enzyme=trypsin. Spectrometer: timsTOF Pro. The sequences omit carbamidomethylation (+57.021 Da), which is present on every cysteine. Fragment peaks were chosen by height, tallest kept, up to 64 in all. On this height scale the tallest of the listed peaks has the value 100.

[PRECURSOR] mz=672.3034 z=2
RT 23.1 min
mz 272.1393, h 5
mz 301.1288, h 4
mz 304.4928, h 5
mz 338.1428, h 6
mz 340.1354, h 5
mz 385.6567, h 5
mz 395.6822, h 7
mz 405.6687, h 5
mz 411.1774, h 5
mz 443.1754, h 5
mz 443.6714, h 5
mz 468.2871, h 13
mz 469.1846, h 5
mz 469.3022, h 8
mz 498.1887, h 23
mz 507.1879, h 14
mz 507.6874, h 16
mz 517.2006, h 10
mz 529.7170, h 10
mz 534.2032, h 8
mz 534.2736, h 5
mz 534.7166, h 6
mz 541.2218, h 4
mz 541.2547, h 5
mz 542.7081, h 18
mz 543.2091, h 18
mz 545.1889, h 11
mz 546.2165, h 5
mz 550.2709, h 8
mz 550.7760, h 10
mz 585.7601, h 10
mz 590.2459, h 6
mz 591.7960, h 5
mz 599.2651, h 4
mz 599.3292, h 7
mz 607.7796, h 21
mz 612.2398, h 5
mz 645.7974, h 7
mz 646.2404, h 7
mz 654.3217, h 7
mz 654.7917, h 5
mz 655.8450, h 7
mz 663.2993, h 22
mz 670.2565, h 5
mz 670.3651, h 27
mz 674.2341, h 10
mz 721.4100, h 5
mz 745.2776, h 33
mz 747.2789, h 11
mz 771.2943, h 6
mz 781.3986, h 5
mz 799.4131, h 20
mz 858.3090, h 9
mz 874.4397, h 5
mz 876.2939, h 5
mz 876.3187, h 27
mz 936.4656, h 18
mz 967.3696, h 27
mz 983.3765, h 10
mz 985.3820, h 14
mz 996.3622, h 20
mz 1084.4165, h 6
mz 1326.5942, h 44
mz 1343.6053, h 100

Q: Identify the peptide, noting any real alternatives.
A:
  EDYHEAMHALK, 0.99

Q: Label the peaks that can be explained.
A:
- 468.2871: y4
- 599.3292: y5 +M
- 670.3651: y6 +A
- 799.4131: y7 +E
- 936.4656: y8 +H
- 550.2709: y9^2 +Y
- 607.7796: y10^2 +D
- 545.1889: b4
- 674.2341: b5 +E
- 745.2776: b6 +A
- 876.3187: b7 +M
- 507.1879: b8^2 +H
- 1084.4165: b9 +A
- 542.7081: b9^2
- 599.2651: b10^2 +L
- 781.3986: y7-18
- 541.2547: y9-18^2
- 858.3090: b7-18
- 498.1887: b8-18^2
- 590.2459: b10-18^2
- 517.2006: a4
- 646.2404: a5
- 663.2993: precursor-18^2
- 338.1428: internal HEA
- 411.1774: internal AMHA
- 469.1846: internal HEAM
- 507.6874: b8^2 iso1
- 543.2091: b9^2 iso1
- 550.7760: y9^2 iso1